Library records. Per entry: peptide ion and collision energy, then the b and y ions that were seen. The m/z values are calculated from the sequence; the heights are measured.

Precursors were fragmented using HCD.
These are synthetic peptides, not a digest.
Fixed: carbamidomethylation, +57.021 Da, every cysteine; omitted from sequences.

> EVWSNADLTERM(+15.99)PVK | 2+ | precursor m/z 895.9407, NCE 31
Mz 147.113 Int 57 = y1
Mz 229.118 Int 35 = b2
Mz 343.234 Int 42 = y3
Mz 415.198 Int 22 = b3
Mz 502.230 Int 16 = b4
Mz 646.370 Int 20 = y5
Mz 651.310 Int 13 = b11^2
Mz 687.310 Int 21 = b6
Mz 688.846 Int 33 = y12^2
Mz 775.413 Int 16 = y6
Mz 781.885 Int 100 = y13^2
Mz 802.337 Int 10 = b7
Mz 876.461 Int 34 = y7
Mz 915.421 Int 8 = b8
Mz 989.545 Int 34 = y8
Mz 1104.572 Int 30 = y9
Mz 1175.609 Int 28 = y10
Mz 1289.652 Int 33 = y11
Mz 1301.612 Int 22 = b11
Mz 1376.684 Int 42 = y12
Mz 1448.647 Int 15 = b12
Mz 1562.763 Int 23 = y13

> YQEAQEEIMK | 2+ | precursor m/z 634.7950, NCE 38
Mz 147.113 Int 65 = y1
Mz 278.153 Int 87 = y2
Mz 292.129 Int 100 = b2
Mz 391.237 Int 52 = y3
Mz 421.172 Int 18 = b3
Mz 492.209 Int 5 = b4
Mz 520.280 Int 47 = y4
Mz 553.263 Int 4 = y9^2
Mz 649.323 Int 44 = y5
Mz 749.310 Int 2 = b6
Mz 777.381 Int 19 = y6
Mz 848.418 Int 51 = y7
Mz 977.461 Int 63 = y8
Mz 1105.519 Int 4 = y9

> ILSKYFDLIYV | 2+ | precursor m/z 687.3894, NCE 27
Mz 118.086 Int 3 = y1
Mz 227.175 Int 7 = b2
Mz 281.150 Int 100 = y2
Mz 394.234 Int 2 = y3
Mz 442.302 Int 2 = b4
Mz 490.776 Int 5 = b8^2
Mz 547.318 Int 3 = b9^2
Mz 605.366 Int 5 = b5
Mz 752.434 Int 6 = b6
Mz 867.461 Int 35 = b7
Mz 980.545 Int 68 = b8
Mz 1093.629 Int 79 = b9
Mz 1147.603 Int 7 = y9
Mz 1256.693 Int 4 = b10
Mz 1260.688 Int 1 = y10

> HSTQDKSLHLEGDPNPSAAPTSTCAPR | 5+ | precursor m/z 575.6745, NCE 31
Mz 175.119 Int 3 = y1
Mz 225.098 Int 9 = b2
Mz 272.172 Int 6 = y2
Mz 302.647 Int 1 = y5^2
Mz 343.209 Int 8 = y3
Mz 426.214 Int 3 = b11^3
Mz 445.213 Int 50 = y8^2
Mz 480.732 Int 7 = y9^2
Mz 483.564 Int 42 = b13^3
Mz 503.239 Int 19 = y4
Mz 515.915 Int 14 = b14^3
Mz 516.251 Int 12 = y10^2
Mz 517.754 Int 9 = b9^2
Mz 553.929 Int 52 = b15^3
Mz 569.231 Int 4 = b5
Mz 574.296 Int 6 = b10^2
Mz 586.280 Int 1 = b16^3
Mz 604.287 Int 22 = y5
Mz 608.293 Int 3 = y12^2
Mz 638.818 Int 8 = b11^2
Mz 667.328 Int 3 = b12^2
Mz 691.319 Int 31 = y6
Mz 724.842 Int 93 = b13^2
Mz 773.368 Int 25 = b14^2
Mz 792.367 Int 26 = y7
Mz 830.390 Int 70 = b15^2
Mz 889.420 Int 100 = y8
Mz 897.442 Int 1 = b8
Mz 960.457 Int 9 = y9
Mz 993.469 Int 1 = b19^2
Mz 1031.494 Int 10 = y10
Mz 1034.501 Int 1 = b9
Mz 1448.676 Int 1 = b13

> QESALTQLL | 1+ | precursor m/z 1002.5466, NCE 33
Mz 132.102 Int 21 = y1
Mz 245.186 Int 15 = y2
Mz 258.108 Int 100 = b2
Mz 345.140 Int 53 = b3
Mz 416.178 Int 92 = b4
Mz 474.292 Int 11 = y4
Mz 529.262 Int 30 = b5
Mz 630.309 Int 30 = b6
Mz 758.368 Int 21 = b7
Mz 871.452 Int 11 = b8